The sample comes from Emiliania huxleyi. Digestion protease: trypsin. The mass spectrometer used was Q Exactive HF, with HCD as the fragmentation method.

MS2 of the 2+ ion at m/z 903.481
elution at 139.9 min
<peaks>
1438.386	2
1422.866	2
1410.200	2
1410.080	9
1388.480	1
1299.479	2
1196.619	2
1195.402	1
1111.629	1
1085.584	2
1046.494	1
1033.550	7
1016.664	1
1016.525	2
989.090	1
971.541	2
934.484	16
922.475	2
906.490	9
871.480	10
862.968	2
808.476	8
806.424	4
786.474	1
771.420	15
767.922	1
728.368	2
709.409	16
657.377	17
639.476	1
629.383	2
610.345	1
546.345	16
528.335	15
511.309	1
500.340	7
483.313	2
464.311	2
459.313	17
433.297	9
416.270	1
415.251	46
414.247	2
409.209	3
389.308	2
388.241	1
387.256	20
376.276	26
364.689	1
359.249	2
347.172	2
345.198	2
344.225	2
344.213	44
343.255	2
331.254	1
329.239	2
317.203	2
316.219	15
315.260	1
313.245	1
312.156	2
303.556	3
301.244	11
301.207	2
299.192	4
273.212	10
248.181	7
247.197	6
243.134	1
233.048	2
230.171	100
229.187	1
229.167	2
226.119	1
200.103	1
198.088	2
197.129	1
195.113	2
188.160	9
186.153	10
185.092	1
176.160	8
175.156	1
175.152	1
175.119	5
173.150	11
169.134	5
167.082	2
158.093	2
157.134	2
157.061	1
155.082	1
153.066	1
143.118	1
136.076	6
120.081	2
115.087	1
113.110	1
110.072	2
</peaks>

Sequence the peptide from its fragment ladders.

Precursor m/z 903.481, charge 2+, neutral mass 1804.947 Da.

For the b series, read from the N-terminus and start from a proton (1.007):
b1 344.213: +343.206 = N with the terminal +229.16
b2 415.251: +71.038 = A
b3 528.335: +113.084 = L/I
b4 657.377: +129.042 = E
b5 771.420: +114.043 = N
b6 934.484: +163.064 = Y
b7 1033.550: +99.066 = V
b8 1196.619: +163.069 = Y
From the final b ion to the full peptide (MH+, water subtracted): 591.33 = a gap of unknown composition

That gives (tmt)-NALENYVY<gap 591.33>; these steps do not settle the rest. I and L are not distinguished.

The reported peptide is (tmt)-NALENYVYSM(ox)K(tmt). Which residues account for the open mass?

Gap 591.33 -> SM(ox)K(tmt) (591.325)
The peptide's calculated mass is 1804.944 Da.

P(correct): 99%
Marked peaks: 376.276 [y_1+] | 610.345 [y_3+] | 344.213 [b_1+] | 415.251 [b_2+] | 528.335 [b_3+] | 657.377 [b_4+] | 771.420 [b_5+] | 934.484 [b_6+] | 1033.550 [b_7+] | 1196.619 [b_8+] | 359.249 [y_1-NH3+] | 459.313 [y_2-CH4SO+] | 546.345 [y_3-CH4SO+] | 709.409 [y_4-CH4SO+] | 808.476 [y_5-CH4SO+] | 971.541 [y_6-CH4SO+] | 1085.584 [y_7-CH4SO+] | 511.309 [b_3-NH3+] | 1016.525 [b_7-NH3+] | 316.219 [a_1+] | 387.256 [a_2+] | 500.340 [a_3+] | 629.383 [a_4+] | 906.490 [a_6+] | 871.480 [parent-CH4SO++] | 136.076 [immonium Y] | 230.171 [tag ion]